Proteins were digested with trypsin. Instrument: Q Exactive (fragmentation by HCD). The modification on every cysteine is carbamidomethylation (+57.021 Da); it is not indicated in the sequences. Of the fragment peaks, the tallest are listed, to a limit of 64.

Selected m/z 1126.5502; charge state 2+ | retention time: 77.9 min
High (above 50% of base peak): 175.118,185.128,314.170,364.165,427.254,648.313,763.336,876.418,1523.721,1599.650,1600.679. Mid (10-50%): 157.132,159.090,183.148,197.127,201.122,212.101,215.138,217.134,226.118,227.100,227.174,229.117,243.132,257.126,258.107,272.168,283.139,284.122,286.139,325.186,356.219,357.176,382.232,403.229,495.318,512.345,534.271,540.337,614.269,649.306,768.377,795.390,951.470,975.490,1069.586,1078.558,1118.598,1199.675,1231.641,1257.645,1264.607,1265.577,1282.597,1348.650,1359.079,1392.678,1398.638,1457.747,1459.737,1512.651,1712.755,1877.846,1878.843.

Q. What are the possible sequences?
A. ALELLISDDCFVLDNGLCGK
Estimated confidence: 0.99
Lower-ranked matches: nothing close

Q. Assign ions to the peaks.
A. 157.132: a2; 185.128: b2; 201.122: internal IS; 215.138: internal LE-28; 227.174: internal LL; 229.117: internal LD; 243.132: internal LE; 314.170: b3; 356.219: internal LEL; 364.165: y3; 427.254: b4; 512.345: a5; 534.271: y5; 540.337: b5; 648.313: y6; 763.336: y7; 876.418: y8; 975.490: y9; 1265.577: y11-17; 1282.597: y11; 1512.651: y13; 1599.650: y14; 1712.755: y15

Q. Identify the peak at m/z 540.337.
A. It is b5 at m/z 540.337: the first 5 residues (ALELL), charge 1+.

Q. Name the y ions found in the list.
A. y3, y5, y6, y7, y8, y9, y11, y13, y14 and y15.